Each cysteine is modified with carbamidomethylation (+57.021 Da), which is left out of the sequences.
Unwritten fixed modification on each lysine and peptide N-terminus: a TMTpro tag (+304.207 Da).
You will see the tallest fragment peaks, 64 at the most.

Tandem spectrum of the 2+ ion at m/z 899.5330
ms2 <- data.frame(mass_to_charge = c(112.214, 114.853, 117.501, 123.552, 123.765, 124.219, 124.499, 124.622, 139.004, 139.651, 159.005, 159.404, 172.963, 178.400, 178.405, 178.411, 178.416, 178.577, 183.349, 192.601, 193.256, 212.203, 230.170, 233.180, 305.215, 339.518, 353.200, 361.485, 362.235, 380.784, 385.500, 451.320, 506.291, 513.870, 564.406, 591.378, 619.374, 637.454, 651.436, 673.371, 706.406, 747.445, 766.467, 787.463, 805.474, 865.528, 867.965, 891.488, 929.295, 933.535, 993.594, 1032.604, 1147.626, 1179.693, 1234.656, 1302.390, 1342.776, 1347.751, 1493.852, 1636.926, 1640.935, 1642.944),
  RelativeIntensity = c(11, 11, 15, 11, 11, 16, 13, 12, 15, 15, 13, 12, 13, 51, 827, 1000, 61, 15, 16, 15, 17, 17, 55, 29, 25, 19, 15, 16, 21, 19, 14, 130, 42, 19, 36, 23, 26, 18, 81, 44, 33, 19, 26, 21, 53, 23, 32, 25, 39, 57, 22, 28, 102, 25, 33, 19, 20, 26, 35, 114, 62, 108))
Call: GGSISVQVN(+0.98)SIK
Confidence: 99%
Could also be: none close
PTMs: deamidation on N9
Elemental formula: C66[13C]14H138N16[15N]4O25
Monoisotopic mass: 1797.0493 Da
Precursor mass error: +1.2 ppm
Share of listed intensity explained: 22%
Cleavages seen: 10 of 11
Residues the ladder does not order: G2-S3
Labelled peaks:
451.320	y(1)
564.406	y(2)
651.436	y(3)
766.467	y(4)
865.528	y(5)
993.594	y(6)
1179.693	y(8)
362.235	b(1)
506.291	b(3)
619.374	b(4)
706.406	b(5)
805.474	b(6)
933.535	b(7)
1032.604	b(8)
1147.626	b(9)
1234.656	b(10)
1347.751	b(11)
787.463	b(6)-18
591.378	a(4)
305.215	cleaved tag

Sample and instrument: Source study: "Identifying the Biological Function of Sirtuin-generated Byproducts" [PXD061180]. The sample originates from Homo sapiens. Sample details: strain: HCT116; material: cell lysate; extract: soluble fraction after 48-58 °C heat gradient; multiplexed treatments: water control, O-acetyl-ADP-ribose, ADP-ribose, nicotinamide, NAD, AMP (1 mM each). Proteolytic enzyme: trypsin. Measured on Orbitrap Fusion Lumos (HCD).